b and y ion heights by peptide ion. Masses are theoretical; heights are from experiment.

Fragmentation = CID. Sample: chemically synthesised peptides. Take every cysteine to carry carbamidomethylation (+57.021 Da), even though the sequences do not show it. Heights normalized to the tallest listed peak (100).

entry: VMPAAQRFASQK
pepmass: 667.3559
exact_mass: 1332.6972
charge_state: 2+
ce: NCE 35
msms:
  231.116: 1  # b2
  275.171: 8  # y2
  328.169: 1  # b3
  362.203: 2  # y3
  399.206: 1  # b4
  433.241: 1  # y4
  451.239: 1  # b8++
  468.257: 2  # y8++
  470.243: 1  # b5
  530.274: 1  # b10++
  552.301: 100  # y10++
  580.309: 2  # y5
  594.303: 2  # b11++
  598.302: 1  # b6
  617.822: 8  # y11++
  736.410: 2  # y6
  754.403: 2  # b7
  864.469: 2  # y7
  901.471: 3  # b8
  935.506: 2  # y8
  972.508: 4  # b9
  1006.543: 1  # y9
  1059.540: 3  # b10
  1103.596: 12  # y10
  1187.599: 4  # b11
  1234.636: 1  # y11

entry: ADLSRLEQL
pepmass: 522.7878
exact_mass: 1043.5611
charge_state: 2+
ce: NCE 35
msms:
  187.071: 2  # b2
  260.160: 14  # y2
  272.148: 1  # b5++
  300.155: 4  # b3
  328.690: 1  # b6++
  373.214: 1  # y6++
  387.187: 2  # b4
  389.203: 5  # y3
  393.211: 3  # b7++
  429.756: 14  # y7++
  457.241: 100  # b8++
  487.269: 2  # y8++
  502.287: 5  # y4
  543.289: 8  # b5
  656.373: 16  # b6
  658.388: 4  # y5
  745.420: 12  # y6
  785.415: 41  # b7
  858.504: 5  # y7
  913.474: 15  # b8
  973.531: 1  # y8

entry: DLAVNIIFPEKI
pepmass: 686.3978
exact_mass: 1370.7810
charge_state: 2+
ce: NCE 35
msms:
  229.118: 7  # b2
  260.197: 7  # y2
  300.155: 15  # b3
  389.239: 1  # y3
  399.224: 12  # b4
  430.268: 1  # y7++
  486.292: 100  # y4
  487.289: 20  # y8++
  513.267: 4  # b5
  536.824: 1  # y9++
  626.351: 26  # b6
  628.884: 2  # y11++
  633.361: 91  # y5
  739.435: 56  # b7
  746.445: 28  # y6
  859.529: 9  # y7
  886.503: 78  # b8
  973.572: 40  # y8
  983.556: 2  # b9
  1072.640: 13  # y9
  1112.599: 14  # b10
  1143.677: 11  # y10
  1240.694: 5  # b11
  1256.761: 1  # y11

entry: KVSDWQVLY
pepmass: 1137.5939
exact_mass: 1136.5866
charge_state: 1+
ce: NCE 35
msms:
  315.203: 1  # b3
  394.234: 1  # y3
  430.230: 8  # b4
  522.292: 1  # y4
  616.309: 27  # b5
  708.372: 4  # y5
  744.367: 16  # b6
  823.398: 1  # y6
  843.436: 53  # b7
  910.430: 2  # y7
  956.520: 100  # b8
  1009.499: 1  # y8

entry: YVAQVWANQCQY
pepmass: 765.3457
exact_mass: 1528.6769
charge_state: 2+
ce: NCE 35
msms:
  263.139: 8  # b2
  310.140: 5  # y2
  334.176: 8  # b3
  462.235: 15  # b4
  470.170: 19  # y3
  561.303: 74  # b5
  598.229: 11  # y4
  712.272: 54  # y5
  747.382: 98  # b6
  783.309: 62  # y6
  818.420: 47  # b7
  932.462: 10  # b8
  969.388: 100  # y7
  1060.521: 17  # b9
  1068.457: 18  # y8
  1196.515: 10  # y9
  1220.552: 10  # b10
  1267.552: 1  # y10
  1348.610: 2  # b11